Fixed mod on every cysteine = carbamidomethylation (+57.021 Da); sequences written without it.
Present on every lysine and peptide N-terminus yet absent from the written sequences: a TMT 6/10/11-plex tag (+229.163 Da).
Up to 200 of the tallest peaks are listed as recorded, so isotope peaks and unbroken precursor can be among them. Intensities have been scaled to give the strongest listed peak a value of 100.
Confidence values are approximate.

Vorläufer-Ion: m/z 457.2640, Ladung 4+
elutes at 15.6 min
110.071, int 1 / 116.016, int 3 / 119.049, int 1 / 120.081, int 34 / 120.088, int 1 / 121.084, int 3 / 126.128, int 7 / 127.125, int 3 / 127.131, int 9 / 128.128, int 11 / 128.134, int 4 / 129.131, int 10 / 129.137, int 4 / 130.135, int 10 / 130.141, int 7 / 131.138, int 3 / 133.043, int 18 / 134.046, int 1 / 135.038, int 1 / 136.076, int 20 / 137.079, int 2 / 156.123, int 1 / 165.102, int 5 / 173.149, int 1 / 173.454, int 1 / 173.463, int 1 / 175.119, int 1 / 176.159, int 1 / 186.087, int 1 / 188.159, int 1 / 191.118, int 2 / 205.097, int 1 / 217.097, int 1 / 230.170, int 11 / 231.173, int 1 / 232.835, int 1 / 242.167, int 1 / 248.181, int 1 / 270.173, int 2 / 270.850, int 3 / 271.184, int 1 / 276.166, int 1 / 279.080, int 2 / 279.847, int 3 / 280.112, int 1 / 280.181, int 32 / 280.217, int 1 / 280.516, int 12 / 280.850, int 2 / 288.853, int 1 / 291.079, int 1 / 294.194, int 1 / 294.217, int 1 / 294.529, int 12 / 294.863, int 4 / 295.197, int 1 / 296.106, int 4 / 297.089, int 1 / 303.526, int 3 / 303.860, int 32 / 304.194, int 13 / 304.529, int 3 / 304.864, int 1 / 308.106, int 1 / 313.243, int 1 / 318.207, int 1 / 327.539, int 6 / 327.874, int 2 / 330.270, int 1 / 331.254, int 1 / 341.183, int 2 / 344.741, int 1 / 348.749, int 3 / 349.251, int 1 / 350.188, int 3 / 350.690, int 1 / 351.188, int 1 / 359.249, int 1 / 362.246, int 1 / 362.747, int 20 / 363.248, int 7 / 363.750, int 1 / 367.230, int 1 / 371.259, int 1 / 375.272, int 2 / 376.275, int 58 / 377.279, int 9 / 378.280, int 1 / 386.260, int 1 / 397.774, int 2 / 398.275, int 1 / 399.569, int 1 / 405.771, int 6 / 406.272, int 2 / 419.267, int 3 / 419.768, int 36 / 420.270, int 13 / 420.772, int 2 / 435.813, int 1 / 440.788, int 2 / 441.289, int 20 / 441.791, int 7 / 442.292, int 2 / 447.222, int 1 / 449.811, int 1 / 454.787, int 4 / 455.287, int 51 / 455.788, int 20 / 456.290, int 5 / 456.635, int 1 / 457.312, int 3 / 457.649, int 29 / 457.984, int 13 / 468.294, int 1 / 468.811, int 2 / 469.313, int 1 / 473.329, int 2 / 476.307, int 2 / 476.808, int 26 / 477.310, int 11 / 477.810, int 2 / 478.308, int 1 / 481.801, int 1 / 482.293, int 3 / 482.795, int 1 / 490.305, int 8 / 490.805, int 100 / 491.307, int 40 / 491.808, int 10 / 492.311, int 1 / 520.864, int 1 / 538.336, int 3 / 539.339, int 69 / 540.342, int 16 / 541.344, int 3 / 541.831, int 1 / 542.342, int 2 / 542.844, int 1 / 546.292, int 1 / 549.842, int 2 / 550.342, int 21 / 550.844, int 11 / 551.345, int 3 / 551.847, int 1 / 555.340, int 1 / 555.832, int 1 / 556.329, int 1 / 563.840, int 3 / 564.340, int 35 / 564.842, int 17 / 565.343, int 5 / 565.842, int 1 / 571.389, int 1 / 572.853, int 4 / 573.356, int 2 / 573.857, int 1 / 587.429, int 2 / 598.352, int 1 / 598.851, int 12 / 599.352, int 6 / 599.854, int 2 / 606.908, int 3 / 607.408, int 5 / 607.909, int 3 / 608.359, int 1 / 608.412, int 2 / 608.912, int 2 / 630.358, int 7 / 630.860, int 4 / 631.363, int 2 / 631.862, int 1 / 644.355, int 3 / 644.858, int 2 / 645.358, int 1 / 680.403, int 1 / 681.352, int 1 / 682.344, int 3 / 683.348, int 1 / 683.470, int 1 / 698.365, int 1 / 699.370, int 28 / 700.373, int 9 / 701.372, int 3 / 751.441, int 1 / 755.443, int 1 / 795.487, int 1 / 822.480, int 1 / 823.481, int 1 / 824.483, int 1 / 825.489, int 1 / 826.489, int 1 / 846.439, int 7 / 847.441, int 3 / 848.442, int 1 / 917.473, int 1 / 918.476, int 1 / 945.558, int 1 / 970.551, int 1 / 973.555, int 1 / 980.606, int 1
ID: KHNAAFCYK
Probability correct: 0.99
Also possible: none
Chemical formula: C75[13C]12H135N18[15N]3O19S
Monoisotopic mass: 1825.0277 Da
Bond coverage: 8 of 8
Precursor neutral mass: 1825.027 Da
Order not fixed by the main ion series: none
Labelled peaks:
110.071,Imm-H
120.081,Imm-F
121.084,Imm-F+i
126.128,reporter ion
127.125,reporter ion
127.131,reporter ion
128.128,reporter ion
128.134,reporter ion
129.131,reporter ion
129.137,reporter ion
130.135,reporter ion
130.141,reporter ion
131.138,reporter ion
133.043,Imm-C(cam)
134.046,Imm-C(cam)+i
136.076,Imm-Y
137.079,Imm-Y+i
186.087,int NA
230.170,tag ion
231.173,tag ion+i
242.167,b2^3
270.173,y2^2
280.112,int FC-CO
280.181,b3^3
280.516,b3^3+i
280.850,b3^3+2i
294.217,b1^2
303.860,b4^3
304.194,b4^3+i
304.529,b4^3+2i
304.864,b4^3+3i
308.106,int FC
327.539,b5^3
327.874,b5^3+i
350.188,y3^2
350.690,y3^2+i
351.188,y3^2+2i
359.249,y1-NH3
362.747,b2^2
363.248,b2^2+i
363.750,b2^2+2i
376.275,y1
377.279,y1+i
378.280,y1+2i
419.768,b3^2
420.270,b3^2+i
420.772,b3^2+2i
455.287,b4^2
455.788,b4^2+i
456.290,b4^2+2i
481.801,b5-H2O^2
482.293,b5-NH3^2
482.795,b5-NH3^2+i
490.805,b5^2
491.307,b5^2+i
491.808,b5^2+2i
492.311,b5^2+3i
539.339,y2
540.342,y2+i
541.344,y2+2i
542.342,y2+3i
555.832,b6-NH3^2
556.329,b6-NH3^2+i
564.340,b6^2
564.842,b6^2+i
565.343,b6^2+2i
565.842,b6^2+3i
587.429,b1
644.355,b7^2
644.858,b7^2+i
645.358,b7^2+2i
682.344,y3-NH3
683.348,y3-NH3+i
699.370,y3
700.373,y3+i
701.372,y3+2i
846.439,y4
847.441,y4+i
848.442,y4+2i
917.473,y5
918.476,y5+i
980.606,b5

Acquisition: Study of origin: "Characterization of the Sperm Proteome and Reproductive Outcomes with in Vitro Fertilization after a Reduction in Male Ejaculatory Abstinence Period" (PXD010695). Biological source: Homo sapiens. Sample details: material: sperm from semen; clinical group: normal. Enzyme used for proteolysis: trypsin. Run on Orbitrap Fusion, fragmented with HCD.